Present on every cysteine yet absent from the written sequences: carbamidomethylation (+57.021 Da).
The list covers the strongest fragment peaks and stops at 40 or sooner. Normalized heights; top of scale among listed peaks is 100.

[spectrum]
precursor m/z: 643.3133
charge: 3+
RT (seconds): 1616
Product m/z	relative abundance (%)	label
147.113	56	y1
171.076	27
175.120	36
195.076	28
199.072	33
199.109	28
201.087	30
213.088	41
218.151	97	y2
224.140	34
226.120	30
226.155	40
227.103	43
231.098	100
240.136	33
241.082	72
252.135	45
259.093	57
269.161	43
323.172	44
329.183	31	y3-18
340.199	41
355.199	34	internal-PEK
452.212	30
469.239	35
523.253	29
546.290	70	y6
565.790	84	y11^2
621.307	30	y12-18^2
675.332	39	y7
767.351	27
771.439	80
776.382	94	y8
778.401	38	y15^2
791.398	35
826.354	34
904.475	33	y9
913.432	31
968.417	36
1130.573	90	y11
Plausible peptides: {"[+43.0058]-EEAPKAEPEKTEGAAEAK": "90%"}
PTMs: carbamylation on the N-terminus
Elemental formula: C80H130N22O33
Theoretical neutral mass: 1926.9171 Da
Explained intensity: 38%
From protein: Brain acid soluble protein 1 (BASP1, P80723)
Protein positions: 80-97

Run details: Sample from Homo sapiens. Recorded for this sample: method: shotgun proteomics, Q Exactive. Cleaved with trypsin. These are HCD spectra.